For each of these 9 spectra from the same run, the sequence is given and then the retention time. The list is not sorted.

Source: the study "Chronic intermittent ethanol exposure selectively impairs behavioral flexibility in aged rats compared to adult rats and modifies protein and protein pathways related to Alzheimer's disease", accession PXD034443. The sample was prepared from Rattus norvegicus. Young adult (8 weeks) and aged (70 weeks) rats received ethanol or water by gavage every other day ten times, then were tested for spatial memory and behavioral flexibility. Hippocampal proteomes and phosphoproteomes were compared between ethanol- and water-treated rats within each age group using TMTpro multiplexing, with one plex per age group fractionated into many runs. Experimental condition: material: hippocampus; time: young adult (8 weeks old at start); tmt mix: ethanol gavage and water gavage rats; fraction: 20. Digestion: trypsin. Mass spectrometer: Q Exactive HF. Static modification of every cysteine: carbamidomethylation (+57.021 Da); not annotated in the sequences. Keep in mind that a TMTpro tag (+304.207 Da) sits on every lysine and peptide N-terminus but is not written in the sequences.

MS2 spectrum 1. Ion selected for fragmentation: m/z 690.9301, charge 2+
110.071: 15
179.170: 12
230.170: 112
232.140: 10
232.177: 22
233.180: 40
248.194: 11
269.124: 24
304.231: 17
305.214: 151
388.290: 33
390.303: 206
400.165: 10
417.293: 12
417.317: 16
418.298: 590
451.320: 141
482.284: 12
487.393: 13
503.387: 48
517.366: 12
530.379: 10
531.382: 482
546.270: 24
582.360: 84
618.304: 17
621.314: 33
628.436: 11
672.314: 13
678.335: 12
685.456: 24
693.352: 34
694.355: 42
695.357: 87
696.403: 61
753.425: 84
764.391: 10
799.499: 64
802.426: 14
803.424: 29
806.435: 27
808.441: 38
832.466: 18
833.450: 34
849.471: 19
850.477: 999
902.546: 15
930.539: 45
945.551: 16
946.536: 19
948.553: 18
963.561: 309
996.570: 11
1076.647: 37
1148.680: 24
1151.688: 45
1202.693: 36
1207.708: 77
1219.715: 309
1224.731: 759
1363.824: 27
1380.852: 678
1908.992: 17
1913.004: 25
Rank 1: ILPGNMK
Assignment confidence: almost certain
Ion assignments: {"451.320": "y1", "582.360": "y2", "696.403": "y3", "753.425": "y4", "850.477": "y5", "963.561": "y6", "482.284": "y6++", "418.298": "b1", "531.382": "b2", "628.436": "b3", "685.456": "b4", "799.499": "b5", "930.539": "b6", "833.450": "y5-NH3", "946.536": "y6-NH3", "390.303": "a1", "503.387": "a2", "902.546": "a6", "1380.852": "prec", "269.124": "internal PGN", "400.165": "internal PGNM", "305.214": "tag ion"}
RT (min): 62.0

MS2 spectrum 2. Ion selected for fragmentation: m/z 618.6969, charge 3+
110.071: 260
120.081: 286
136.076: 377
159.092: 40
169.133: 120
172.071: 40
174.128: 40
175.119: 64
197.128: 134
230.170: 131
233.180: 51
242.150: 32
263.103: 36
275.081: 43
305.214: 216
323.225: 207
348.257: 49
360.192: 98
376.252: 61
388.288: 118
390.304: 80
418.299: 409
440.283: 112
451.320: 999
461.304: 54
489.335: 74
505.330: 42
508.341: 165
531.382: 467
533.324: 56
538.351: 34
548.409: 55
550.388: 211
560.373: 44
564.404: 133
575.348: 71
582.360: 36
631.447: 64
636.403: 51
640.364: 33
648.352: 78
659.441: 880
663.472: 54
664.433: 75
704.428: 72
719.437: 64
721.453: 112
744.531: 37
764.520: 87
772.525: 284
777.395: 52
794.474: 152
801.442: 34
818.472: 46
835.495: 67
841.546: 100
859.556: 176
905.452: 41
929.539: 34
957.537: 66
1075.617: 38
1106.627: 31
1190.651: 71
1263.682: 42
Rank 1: LLQLSCNGNVK
Assignment confidence: almost certain
Ion assignments: {"451.320": "y1", "550.388": "y2", "664.433": "y3", "721.453": "y4", "835.495": "y5", "418.299": "b1", "531.382": "b2", "659.441": "b3", "772.525": "b4", "859.556": "b5", "1190.651": "b8", "704.428": "y4-NH3", "818.472": "y5-NH3", "841.546": "b5-H2O", "390.304": "a1", "631.447": "a3", "744.531": "a4", "172.071": "internal NG", "242.150": "internal LQ", "275.081": "internal CN", "305.214": "tag ion"}
RT (min): 68.9

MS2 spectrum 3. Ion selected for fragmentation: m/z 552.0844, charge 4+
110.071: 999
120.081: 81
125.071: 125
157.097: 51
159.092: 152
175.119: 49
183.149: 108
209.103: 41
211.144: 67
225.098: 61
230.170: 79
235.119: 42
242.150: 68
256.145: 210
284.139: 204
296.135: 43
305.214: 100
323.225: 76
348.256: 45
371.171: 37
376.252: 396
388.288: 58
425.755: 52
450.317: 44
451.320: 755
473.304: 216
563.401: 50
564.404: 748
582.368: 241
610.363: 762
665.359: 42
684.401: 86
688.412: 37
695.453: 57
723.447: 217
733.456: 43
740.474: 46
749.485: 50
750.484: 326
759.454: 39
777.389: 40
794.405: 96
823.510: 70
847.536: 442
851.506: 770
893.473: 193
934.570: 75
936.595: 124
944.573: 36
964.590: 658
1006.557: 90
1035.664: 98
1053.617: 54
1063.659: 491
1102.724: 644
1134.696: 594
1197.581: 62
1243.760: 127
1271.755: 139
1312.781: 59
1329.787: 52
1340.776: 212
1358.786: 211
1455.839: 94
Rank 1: APHIQLVAHSPWLK
Assignment confidence: almost certain
Ion assignments: {"451.320": "y1", "564.404": "y2", "750.484": "y3", "847.536": "y4", "934.570": "y5", "376.252": "b1", "473.304": "b2", "610.363": "b3", "723.447": "b4", "851.506": "b5", "964.590": "b6", "1063.659": "b7", "1134.696": "b8", "1271.755": "b9", "1358.786": "b10", "1455.839": "b11", "733.456": "y3-NH3", "1053.617": "y6-H2O", "1340.776": "b10-H2O", "348.256": "a1", "582.368": "a3", "695.453": "a4", "823.510": "a5", "936.595": "a6", "1035.664": "a7", "1243.760": "a9", "209.103": "internal AH", "225.098": "internal HS", "235.119": "internal PH", "242.150": "internal IQ", "256.145": "internal PW-CO", "284.139": "internal PW", "296.135": "internal AHS", "371.171": "internal SPW", "688.412": "internal PHIQLV", "110.071": "H immonium", "159.092": "W immonium", "305.214": "tag ion"}
RT (min): 63.1

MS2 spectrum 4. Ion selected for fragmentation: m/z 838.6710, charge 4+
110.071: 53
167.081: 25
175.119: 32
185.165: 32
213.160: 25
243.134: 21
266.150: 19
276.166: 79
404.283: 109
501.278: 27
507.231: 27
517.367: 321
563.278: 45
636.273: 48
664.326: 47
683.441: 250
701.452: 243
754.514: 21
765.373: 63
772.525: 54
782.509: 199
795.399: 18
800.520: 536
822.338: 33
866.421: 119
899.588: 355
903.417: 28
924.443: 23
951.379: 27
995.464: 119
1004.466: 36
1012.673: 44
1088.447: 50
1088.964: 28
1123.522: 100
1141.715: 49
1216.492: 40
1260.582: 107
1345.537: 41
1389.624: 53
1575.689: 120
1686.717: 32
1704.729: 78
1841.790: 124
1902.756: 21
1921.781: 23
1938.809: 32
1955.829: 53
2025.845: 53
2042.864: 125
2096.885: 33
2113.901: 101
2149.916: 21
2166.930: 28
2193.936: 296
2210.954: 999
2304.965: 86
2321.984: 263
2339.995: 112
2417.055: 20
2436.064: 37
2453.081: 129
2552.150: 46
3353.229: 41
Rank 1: VIPSVVIEPASNHEGEEHQETTTGTETR
Assignment confidence: almost certain
Ion assignments: {"175.119": "y1", "276.166": "y2", "563.278": "y5", "664.326": "y6", "765.373": "y7", "866.421": "y8", "995.464": "y9", "1123.522": "y10", "1260.582": "y11", "1389.624": "y12", "1575.689": "y14", "1704.729": "y15", "1841.790": "y16", "1955.829": "y17", "2042.864": "y18", "2113.901": "y19", "2210.954": "y20", "2339.995": "y21", "2453.081": "y22", "2552.150": "y23", "404.283": "b1", "517.367": "b2", "701.452": "b4", "800.520": "b5", "899.588": "b6", "1012.673": "b7", "1141.715": "b8", "1686.717": "y15-H2O", "1938.809": "y17-NH3", "2025.845": "y18-NH3", "2096.885": "y19-NH3", "2193.936": "y20-NH3", "2321.984": "y21-H2O", "2436.064": "y22-NH3", "683.441": "b4-H2O", "782.509": "b5-H2O", "772.525": "a5", "185.165": "internal VI-CO", "213.160": "internal VI", "243.134": "internal IE", "507.231": "internal PASNH", "636.273": "internal PASNHE", "110.071": "H immonium"}
RT (min): 52.9

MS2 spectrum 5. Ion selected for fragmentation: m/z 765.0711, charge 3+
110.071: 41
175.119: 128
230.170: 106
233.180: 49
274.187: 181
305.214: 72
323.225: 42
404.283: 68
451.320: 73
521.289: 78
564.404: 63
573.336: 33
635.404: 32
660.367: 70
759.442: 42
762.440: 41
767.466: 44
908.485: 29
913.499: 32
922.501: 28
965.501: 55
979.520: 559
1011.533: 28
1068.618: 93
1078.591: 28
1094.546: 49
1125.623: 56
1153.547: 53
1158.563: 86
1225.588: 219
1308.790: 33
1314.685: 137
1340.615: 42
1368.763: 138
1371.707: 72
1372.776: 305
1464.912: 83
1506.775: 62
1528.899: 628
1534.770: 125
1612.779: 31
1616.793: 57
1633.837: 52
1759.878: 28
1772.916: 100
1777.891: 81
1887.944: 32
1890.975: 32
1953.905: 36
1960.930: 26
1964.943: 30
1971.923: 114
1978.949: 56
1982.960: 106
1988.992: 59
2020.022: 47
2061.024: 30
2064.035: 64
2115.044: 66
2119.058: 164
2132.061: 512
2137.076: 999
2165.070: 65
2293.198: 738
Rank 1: TDKDMDGYVSGLEVR
Assignment confidence: almost certain
Ion assignments: {"175.119": "y1", "274.187": "y2", "573.336": "y5", "660.367": "y6", "759.442": "y7", "922.501": "y8", "979.520": "y9", "1094.546": "y10", "1225.588": "y11", "1340.615": "y12", "1772.916": "y13", "1887.944": "y14", "521.289": "b2", "1068.618": "b4", "1314.685": "b6", "1371.707": "b7", "1534.770": "b8", "1633.837": "b9", "1777.891": "b11", "1890.975": "b12", "2020.022": "b13", "1759.878": "b11-H2O", "1506.775": "a8", "2293.198": "prec", "305.214": "tag ion"}
RT (min): 60.2

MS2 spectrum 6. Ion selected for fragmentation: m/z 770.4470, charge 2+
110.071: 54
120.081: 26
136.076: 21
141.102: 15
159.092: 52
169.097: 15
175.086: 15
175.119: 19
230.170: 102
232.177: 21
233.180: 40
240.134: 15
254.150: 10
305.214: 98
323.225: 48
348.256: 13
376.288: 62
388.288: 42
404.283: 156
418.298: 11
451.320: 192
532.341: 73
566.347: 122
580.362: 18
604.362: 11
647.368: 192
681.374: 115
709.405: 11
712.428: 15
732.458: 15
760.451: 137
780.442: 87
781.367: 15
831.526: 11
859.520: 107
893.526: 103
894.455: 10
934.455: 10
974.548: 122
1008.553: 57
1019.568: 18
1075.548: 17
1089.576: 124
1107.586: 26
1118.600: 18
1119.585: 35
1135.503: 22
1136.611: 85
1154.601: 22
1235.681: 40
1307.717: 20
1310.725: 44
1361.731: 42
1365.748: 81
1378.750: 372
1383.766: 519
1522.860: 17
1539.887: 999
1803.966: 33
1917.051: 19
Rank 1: VQDLVDDK
Assignment confidence: almost certain
Ion assignments: {"451.320": "y1", "566.347": "y2", "681.374": "y3", "780.442": "y4", "893.526": "y5", "1008.553": "y6", "1136.611": "y7", "404.283": "b1", "532.341": "b2", "647.368": "b3", "760.451": "b4", "859.520": "b5", "974.548": "b6", "1089.576": "b7", "1118.600": "y7-H2O", "1119.585": "y7-NH3", "376.288": "a1", "732.458": "a4", "831.526": "a5", "1539.887": "prec", "305.214": "tag ion"}
RT (min): 61.6

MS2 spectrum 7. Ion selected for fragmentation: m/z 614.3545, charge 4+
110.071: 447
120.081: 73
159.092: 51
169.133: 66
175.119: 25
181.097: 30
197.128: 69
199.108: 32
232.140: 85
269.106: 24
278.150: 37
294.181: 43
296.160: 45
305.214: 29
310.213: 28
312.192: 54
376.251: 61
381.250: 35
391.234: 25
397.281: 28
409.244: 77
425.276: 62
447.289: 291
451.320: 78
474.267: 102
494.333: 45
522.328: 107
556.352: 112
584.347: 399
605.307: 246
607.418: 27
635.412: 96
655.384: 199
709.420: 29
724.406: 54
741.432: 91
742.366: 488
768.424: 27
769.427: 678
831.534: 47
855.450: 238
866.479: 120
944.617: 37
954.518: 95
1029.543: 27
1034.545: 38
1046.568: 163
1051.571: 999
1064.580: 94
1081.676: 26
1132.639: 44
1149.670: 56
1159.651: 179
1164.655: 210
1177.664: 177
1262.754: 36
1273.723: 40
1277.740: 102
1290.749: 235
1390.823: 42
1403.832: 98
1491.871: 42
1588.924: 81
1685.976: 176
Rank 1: AAHANPPTLLLPVIHMLEGR
Assignment confidence: almost certain
Ion assignments: {"175.119": "y1", "232.140": "y2", "181.097": "y3++", "474.267": "y4", "605.307": "y5", "742.366": "y6", "855.450": "y7", "954.518": "y8", "1051.571": "y9", "1164.655": "y10", "1277.740": "y11", "1390.823": "y12", "1491.871": "y13", "1588.924": "y14", "1685.976": "y15", "376.251": "b1", "447.289": "b2", "584.347": "b3", "655.384": "b4", "769.427": "b5", "866.479": "b6", "1064.580": "b8", "1177.664": "b9", "1290.749": "b10", "1403.832": "b11", "1034.545": "y9-NH3", "1046.568": "b8-H2O", "1159.651": "b9-H2O", "1273.723": "b10-NH3", "556.352": "a3", "741.432": "a5", "1149.670": "a9", "1262.754": "a10", "169.133": "internal PV-CO", "197.128": "internal PV", "199.108": "internal PT", "269.106": "internal HM", "278.150": "internal PPT-H2O", "294.181": "internal PTL-H2O", "296.160": "internal PPT", "310.213": "internal LPV", "312.192": "internal PTL", "409.244": "internal PPTL", "425.276": "internal PTLL", "522.328": "internal PPTLL", "635.412": "internal PPTLLL", "110.071": "H immonium", "305.214": "tag ion"}
RT (min): 90.0

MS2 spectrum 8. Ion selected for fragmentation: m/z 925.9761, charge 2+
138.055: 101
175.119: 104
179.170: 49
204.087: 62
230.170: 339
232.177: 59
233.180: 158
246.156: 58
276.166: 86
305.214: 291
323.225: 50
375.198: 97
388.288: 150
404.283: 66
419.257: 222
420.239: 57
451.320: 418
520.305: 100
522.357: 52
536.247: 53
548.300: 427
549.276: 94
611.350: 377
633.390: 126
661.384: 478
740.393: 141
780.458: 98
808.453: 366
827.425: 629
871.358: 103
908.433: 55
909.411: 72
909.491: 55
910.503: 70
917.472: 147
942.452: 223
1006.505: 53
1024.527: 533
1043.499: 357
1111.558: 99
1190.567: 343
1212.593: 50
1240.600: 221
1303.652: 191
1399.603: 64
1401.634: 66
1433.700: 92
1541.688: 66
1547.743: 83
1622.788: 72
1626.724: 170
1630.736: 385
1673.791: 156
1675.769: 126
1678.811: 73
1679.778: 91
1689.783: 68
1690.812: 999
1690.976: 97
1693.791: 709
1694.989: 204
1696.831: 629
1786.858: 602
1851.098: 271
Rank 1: NELFTDSECK
Assignment confidence: almost certain
Ion assignments: {"451.320": "y1", "611.350": "y2", "740.393": "y3", "827.425": "y4", "942.452": "y5", "1043.499": "y6", "1190.567": "y7", "1303.652": "y8", "419.257": "b1", "548.300": "b2", "661.384": "b3", "808.453": "b4", "909.491": "b5", "1024.527": "b6", "1111.558": "b7", "1240.600": "b8", "520.305": "a2", "633.390": "a3", "780.458": "a4", "305.214": "tag ion"}
RT (min): 56.1

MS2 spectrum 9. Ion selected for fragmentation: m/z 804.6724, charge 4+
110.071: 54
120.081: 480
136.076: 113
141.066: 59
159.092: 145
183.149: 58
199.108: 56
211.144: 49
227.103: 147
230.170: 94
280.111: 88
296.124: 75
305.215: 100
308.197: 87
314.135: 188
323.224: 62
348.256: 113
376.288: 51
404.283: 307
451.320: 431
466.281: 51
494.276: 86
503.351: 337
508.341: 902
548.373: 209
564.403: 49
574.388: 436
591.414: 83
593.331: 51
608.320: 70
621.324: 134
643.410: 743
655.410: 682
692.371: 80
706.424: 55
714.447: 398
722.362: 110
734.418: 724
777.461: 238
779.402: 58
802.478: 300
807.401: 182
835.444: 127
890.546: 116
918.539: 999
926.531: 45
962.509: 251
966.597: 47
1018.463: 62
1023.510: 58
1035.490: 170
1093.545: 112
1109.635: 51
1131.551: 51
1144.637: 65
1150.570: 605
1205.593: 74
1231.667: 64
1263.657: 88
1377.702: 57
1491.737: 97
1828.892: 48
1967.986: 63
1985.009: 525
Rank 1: VVACAIPESPPLWNNIGMCFFGK
Assignment confidence: almost certain
Ion assignments: {"451.320": "y1", "508.341": "y2", "655.410": "y3", "802.478": "y4", "962.509": "y5", "1093.545": "y6", "1150.570": "y7", "1263.657": "y8", "1377.702": "y9", "1491.737": "y10", "1985.009": "y14", "404.283": "b1", "503.351": "b2", "574.388": "b3", "734.418": "b4", "918.539": "b6", "1144.637": "b8", "1231.667": "b9", "1967.986": "y14-NH3", "376.288": "a1", "706.424": "a4", "890.546": "a6", "183.149": "internal IP-CO", "199.108": "internal PE-CO", "211.144": "internal IP", "227.103": "internal PE", "296.124": "internal PES-H2O", "308.197": "internal PPL", "314.135": "internal PES", "494.276": "internal PPLW", "608.320": "internal PPLWN", "621.324": "internal PESPPL", "722.362": "internal PPLWNN", "120.081": "F immonium", "159.092": "W immonium", "305.215": "tag ion"}
RT (min): 103.3